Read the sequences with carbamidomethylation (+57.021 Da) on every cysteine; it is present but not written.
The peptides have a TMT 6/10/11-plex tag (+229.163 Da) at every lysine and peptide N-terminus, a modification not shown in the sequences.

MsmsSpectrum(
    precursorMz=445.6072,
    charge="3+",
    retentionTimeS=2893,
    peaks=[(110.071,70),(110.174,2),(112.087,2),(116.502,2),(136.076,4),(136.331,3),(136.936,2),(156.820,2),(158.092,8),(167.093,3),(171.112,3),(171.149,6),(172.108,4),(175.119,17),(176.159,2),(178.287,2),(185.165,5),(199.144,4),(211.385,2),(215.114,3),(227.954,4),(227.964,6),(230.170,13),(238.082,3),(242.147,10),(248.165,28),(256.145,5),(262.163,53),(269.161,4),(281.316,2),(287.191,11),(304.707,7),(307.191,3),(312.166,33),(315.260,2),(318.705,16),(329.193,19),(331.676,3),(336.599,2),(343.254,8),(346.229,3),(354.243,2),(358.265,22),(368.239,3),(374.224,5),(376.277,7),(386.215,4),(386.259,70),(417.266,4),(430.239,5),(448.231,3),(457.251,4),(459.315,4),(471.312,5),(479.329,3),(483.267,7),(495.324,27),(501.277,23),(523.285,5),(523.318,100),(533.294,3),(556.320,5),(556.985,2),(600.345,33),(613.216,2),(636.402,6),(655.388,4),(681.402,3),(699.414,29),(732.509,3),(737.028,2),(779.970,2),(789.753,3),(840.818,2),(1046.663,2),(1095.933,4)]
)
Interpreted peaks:
y1 +R: 175.119
y3 +PG: 329.193
y4 +T: 430.239
y5 +A: 501.277
y6 +V: 600.345
y7 +V: 699.414
b1 +G: 287.191
b2 +V: 386.259
b3 +H: 523.318
b3++: 262.163
b4 +I: 636.402
b4++: 318.705
b5++ +V: 368.239
y1-NH3: 158.092
y2-NH3: 215.114
y3-NH3: 312.166
y5-H2O: 483.267
y7-H2O: 681.402
a2: 358.265
a3: 495.324
int(VA): 171.112
int(VV-CO): 171.149
int(VV): 199.144
immonium H: 110.071
immonium R-NH3: 112.087
tag ion: 230.170
Leading candidate: GVHIVVATPGR
ID confidence: almost certain
Modifications: only the fixed ones
Calculated mass: 1333.8033 Da
Explained intensity: 74%
Bonds covered: 9 of 10
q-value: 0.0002
Protein's organism: Drosophila melanogaster
Order not shown by the fragments: P9-G10

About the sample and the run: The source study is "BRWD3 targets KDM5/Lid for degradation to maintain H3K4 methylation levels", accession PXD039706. Sampled organism(s): Drosophila melanogaster. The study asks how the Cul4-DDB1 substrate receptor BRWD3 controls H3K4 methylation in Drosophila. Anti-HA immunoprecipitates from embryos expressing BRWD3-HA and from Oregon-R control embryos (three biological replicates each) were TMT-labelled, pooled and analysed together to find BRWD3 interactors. The sample: material: embryos; time: 18-24 h after egg laying; extract: anti-HA immunoprecipitation; mixed conditions: BRWD3-HA IP and Oregon-R control IP, 3 replicates each. Digestion of the proteins employed trypsin. MS/MS on Orbitrap Fusion, fragmentation by HCD.